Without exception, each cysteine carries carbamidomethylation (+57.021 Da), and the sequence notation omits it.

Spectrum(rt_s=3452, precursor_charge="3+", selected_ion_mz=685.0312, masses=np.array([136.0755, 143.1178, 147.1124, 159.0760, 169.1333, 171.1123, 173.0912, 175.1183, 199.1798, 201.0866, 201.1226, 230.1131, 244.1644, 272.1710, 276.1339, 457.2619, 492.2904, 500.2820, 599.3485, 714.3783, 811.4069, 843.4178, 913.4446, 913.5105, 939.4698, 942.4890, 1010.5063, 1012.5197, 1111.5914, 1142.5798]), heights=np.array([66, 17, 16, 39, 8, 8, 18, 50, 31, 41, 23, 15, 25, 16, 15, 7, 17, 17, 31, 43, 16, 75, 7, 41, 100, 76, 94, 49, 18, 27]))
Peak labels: 175.1183: y1 | 272.1710: y2 | 500.2820: y4 | 599.3485: y5 | 714.3783: y6 | 843.4178: y7 | 942.4890: y8 | 171.1123: b2 | 913.4446: b9 | 1012.5197: b10 | 1111.5914: b11 | 143.1178: a2
Peptide call: AVIM(ox)RGPGDVVVEDVEVPR (confidence 95%)
PTMs: oxidation on M4
Elemental formula: C88H149N25O29S
Calculated monoisotopic mass: 2052.0674 Da
Error: +2.1 ppm
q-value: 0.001
Residues the ladder does not order: A1-V2, I3-D9, E16-V17

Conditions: Ancient dental calculus from individuals at archaeological sites in the Eastern Eurasian steppe was analysed by shotgun proteomics to detect dietary milk proteins. The aim was to date the onset of ruminant and horse dairying across about 5000 years. Experimental condition: organism: Homo sapiens (ancient); material: dental calculus; extract: demineralized, SP3 protein extraction. Digest: trypsin. Spectrometer: Q Exactive.